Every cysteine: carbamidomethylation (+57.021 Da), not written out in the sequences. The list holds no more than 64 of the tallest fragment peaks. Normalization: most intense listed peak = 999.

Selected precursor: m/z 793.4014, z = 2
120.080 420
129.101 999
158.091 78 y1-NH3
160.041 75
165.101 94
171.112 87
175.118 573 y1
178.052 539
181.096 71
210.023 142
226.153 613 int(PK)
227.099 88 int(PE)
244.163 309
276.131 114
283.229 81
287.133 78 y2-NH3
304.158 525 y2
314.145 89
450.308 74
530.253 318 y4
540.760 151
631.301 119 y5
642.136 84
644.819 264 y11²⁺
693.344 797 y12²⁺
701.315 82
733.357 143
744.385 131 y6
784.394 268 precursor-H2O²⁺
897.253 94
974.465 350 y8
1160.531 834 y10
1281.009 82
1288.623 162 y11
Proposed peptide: VTPKGETELTPEER (99%)
Mods: none
Elemental formula: C67H112N18O26
Calculated mass: 1584.7995 Da
Precursor error: -7.1 ppm
Bond coverage: 9 of 13
Protein match: DNA-directed RNA polymerase subunit beta (rpoB, Q9L0L0)
Protein positions: 792-805
Organism: Streptomyces coelicolor
Precursor neutral mass: 1584.788 Da
Order taken from the database: V1-T2, G5-E6, T7-E8, P11-E12

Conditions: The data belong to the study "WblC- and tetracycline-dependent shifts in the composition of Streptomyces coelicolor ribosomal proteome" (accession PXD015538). Sample origin: Streptomyces coelicolor A3(2). Sample details: strain: A3(2); material: 70S ribosome fraction; genotype: wblC deletion mutant; treatment: tetracycline; dose: 0.25 µg/ml; time: 2 h. Digestion enzyme: trypsin. Instrument: Q Exactive; fragmentation: HCD.